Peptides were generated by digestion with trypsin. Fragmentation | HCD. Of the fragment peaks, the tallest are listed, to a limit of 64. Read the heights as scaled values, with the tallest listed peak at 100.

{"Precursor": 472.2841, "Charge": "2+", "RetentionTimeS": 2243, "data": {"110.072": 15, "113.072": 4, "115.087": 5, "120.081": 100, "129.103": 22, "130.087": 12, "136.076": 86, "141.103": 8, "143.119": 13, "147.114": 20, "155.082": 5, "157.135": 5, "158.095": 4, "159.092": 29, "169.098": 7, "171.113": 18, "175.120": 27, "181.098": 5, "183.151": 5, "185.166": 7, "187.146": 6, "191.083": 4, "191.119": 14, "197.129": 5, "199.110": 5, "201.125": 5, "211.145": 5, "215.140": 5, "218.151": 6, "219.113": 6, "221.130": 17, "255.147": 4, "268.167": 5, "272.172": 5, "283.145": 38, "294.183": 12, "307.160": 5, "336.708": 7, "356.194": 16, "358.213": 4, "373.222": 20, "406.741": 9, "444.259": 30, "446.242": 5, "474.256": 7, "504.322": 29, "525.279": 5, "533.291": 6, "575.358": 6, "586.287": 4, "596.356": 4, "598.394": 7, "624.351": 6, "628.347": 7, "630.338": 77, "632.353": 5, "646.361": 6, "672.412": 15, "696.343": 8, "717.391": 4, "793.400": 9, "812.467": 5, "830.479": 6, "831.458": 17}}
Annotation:
147.114,y1 +K
294.183,y2 +F
504.322,y4 +PL
575.358,y5 +A
672.412,y6 +P
336.708,y6²⁺
830.479,y8 +GT
171.113,b2 +IG
129.103,y1-H2O
130.087,y1-NH3
812.467,y8-H2O
406.741,y8-H2O²⁺
143.119,a2
358.213,internal PLF
120.081,imm(F)
Interpretation: IGTPAPLFK
Posterior probability: 99%
Modified residues: none; Formula: C46H74N10O11; Monoisotopic mass: 942.5539 Da; Precursor mass error: -0.2 ppm; Backbone bonds with an ion: 7 of 8; Neutral mass: 942.554 Da; Order not fixed by the main ion series: P6-L7